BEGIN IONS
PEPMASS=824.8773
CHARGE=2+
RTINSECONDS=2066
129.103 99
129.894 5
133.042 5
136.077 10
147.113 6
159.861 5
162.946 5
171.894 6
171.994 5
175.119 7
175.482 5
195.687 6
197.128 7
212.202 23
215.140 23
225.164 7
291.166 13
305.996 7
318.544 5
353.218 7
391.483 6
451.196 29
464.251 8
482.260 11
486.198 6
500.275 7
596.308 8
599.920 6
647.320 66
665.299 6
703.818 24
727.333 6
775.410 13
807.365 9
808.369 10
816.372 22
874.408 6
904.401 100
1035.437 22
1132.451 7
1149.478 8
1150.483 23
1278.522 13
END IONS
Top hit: ELKENMPC[Carbamidomethyl]PVC[Carbamidomethyl]GSK (high, 99%)
PTMs: carbamidomethylation on C8 and carbamidomethylation on C11 | Matched intensity: 72% | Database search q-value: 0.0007 | Source protein: Nuclease SbcCD subunit C (sbcC, Q18AP3) | Taxon: Clostridioides difficile
Fragment ions: 129.103 (y1-H2O); 133.042 (imm C(cam)); 147.113 (y1); 197.128 (internal PV); 215.140 (a2); 291.166 (y3); 353.218 (b3-H2O); 451.196 (y4); 482.260 (b4-H2O); 500.275 (b4); 596.308 (b5-H2O); 647.320 (y6); 703.818 (y12^2); 727.333 (b6-H2O); 816.372 (parent-NH3^2); 904.401 (y8); 1035.437 (y9); 1132.451 (y10-NH3); 1149.478 (y10); 1278.522 (y11)

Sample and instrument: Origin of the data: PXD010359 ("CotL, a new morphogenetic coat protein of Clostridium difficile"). Biological source: Clostridioides difficile 630. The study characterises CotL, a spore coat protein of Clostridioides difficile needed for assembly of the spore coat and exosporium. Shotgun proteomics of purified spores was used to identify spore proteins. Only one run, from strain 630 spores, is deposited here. Conditions of this sample: strain: 630; material: spores; extract: total spore proteins, urea 8 M. Protease: trypsin. Fragmentation was carried out by HCD, with Q Exactive HF as the instrument.